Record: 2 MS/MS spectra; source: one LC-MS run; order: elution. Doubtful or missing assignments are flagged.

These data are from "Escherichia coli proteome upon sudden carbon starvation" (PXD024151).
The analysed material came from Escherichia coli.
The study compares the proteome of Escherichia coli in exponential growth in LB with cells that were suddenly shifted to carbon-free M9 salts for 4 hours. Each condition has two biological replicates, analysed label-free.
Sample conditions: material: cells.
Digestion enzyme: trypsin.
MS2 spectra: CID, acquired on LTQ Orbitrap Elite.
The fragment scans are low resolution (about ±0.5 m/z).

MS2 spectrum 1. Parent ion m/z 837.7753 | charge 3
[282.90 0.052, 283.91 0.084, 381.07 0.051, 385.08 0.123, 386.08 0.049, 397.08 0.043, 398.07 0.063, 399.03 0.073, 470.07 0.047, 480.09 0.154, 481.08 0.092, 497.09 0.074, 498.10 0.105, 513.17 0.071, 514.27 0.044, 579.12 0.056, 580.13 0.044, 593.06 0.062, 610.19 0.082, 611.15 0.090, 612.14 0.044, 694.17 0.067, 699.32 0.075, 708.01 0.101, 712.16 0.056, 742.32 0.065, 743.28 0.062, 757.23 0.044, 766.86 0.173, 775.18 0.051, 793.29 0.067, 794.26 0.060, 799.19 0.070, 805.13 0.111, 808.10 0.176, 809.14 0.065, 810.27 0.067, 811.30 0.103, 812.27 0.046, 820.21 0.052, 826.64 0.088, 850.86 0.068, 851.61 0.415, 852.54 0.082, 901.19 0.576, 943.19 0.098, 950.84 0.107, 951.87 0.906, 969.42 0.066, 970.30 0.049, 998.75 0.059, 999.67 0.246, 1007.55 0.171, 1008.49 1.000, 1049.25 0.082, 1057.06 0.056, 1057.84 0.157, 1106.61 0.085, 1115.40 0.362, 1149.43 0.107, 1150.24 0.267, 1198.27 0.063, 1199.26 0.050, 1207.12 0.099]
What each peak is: 385.08 -> y3, 513.17 -> y4, 742.32 -> y6, 969.42 -> y8, 850.86 -> y15^2, 950.84 -> y17^2, 1007.55 -> y18^2, 1057.06 -> y19^2, 1207.12 -> y22^2, 283.91 -> b3, 399.03 -> b4, 498.10 -> b5, 611.15 -> b6, 712.16 -> b7, 811.30 -> b8, 381.07 -> b4-H2O, 480.09 -> b5-H2O, 694.17 -> b7-H2O, 793.29 -> b8-H2O, 612.14 -> b6 iso1, 812.27 -> b8 iso1, 970.30 -> y8 iso1
Assignment: VN[Ammonia-loss]SDVLTVSTVNSQDQVTQKPLR
Conf.: 65%

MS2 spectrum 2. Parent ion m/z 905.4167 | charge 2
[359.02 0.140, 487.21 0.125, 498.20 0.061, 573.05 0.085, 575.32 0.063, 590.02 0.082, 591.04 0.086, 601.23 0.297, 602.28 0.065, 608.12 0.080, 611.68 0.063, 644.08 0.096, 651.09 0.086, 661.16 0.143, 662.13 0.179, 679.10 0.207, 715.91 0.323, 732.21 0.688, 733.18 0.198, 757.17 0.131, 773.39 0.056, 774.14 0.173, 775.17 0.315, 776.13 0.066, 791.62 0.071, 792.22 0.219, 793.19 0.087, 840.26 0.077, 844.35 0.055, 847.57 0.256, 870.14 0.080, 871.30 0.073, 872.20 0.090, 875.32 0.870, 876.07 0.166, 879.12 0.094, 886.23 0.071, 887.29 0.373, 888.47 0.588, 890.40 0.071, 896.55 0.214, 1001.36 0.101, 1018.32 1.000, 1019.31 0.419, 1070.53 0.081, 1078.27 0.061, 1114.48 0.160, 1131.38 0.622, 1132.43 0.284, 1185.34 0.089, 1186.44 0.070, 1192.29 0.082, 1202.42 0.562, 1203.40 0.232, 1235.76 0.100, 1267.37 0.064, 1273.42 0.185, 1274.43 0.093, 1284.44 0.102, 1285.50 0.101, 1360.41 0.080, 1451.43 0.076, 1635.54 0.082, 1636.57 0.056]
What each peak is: 359.02 -> y3, 487.21 -> y4, 601.23 -> y5, 732.21 -> y6, 1018.32 -> y9, 1131.38 -> y10, 1202.42 -> y11, 1273.42 -> y12, 1360.41 -> y13, 608.12 -> b6, 679.10 -> b7, 792.22 -> b8, 1078.27 -> b11, 1451.43 -> b14, 1635.54 -> b16, 886.23 -> y8-H2O, 887.29 -> y8-NH3, 1001.36 -> y9-NH3, 1185.34 -> y11-NH3, 590.02 -> b6-H2O, 591.04 -> b6-NH3, 661.16 -> b7-H2O, 662.13 -> b7-NH3, 774.14 -> b8-H2O, 775.17 -> b8-NH3, 1192.29 -> b12-NH3, 651.09 -> a7, 896.55 -> precursor-H2O^2, 602.28 -> y5 iso1, 733.18 -> y6 iso1, 776.13 -> b8-NH3 iso1, 793.19 -> b8 iso1, 1019.31 -> y9 iso1, 1132.43 -> y10 iso1, 1186.44 -> y11-NH3 iso1, 1203.40 -> y11 iso1, 1274.43 -> y12 iso1, 1636.57 -> b16 iso1
Assignment: N[Deamidated]GYNSAALNGDMNQALR
Conf.: 80%
Alternative assignments: NGYN[Deamidated]SAALNGDMNQALR 15%
From protein: ATP-dependent RNA helicase DeaD (deaD, Q8XA87)
Residues: 268-284
Taxon: Escherichia coli